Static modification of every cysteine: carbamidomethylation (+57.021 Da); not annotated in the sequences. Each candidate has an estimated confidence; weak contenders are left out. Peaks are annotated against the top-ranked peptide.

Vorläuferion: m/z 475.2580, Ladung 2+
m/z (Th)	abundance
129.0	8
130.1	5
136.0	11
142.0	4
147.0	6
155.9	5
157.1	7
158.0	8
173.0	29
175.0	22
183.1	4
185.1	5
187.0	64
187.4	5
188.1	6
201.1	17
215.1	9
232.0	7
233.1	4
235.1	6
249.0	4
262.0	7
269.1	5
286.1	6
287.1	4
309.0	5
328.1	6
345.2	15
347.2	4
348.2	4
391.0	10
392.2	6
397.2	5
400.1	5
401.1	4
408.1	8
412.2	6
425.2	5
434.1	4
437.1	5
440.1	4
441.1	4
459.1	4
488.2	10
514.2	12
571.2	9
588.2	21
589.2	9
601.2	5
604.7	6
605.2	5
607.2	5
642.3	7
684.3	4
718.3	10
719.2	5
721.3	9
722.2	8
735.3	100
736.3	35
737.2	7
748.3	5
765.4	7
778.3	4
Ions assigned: y1 = 175.0, y2 = 232.0, y3 = 345.2, y5 = 588.2, y6 = 735.3, b2 = 215.1, b5 = 605.2, b6 = 718.3, y1-H2O = 157.1, y1-NH3 = 158.0, y3-NH3 = 328.1, y5-NH3 = 571.2, b4-NH3 = 459.1, a2 = 187.0, y5 13C = 589.2, b6 13C = 719.2, y6 13C = 736.3
Call: TIFNELGR [very strong]
Mods: none
Molecular formula: C42H68N12O13
Calculated mass: 948.5029 Da
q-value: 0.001
Stretches of unproven order: T1-I2, N4-E5

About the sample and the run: Origin (species): Trichodesmium erythraeum IMS101. Recorded for this sample: strain: IMS101. Digested with trypsin. The mass spectrometer was Orbitrap Fusion. Fragment tolerance: 0.5 m/z.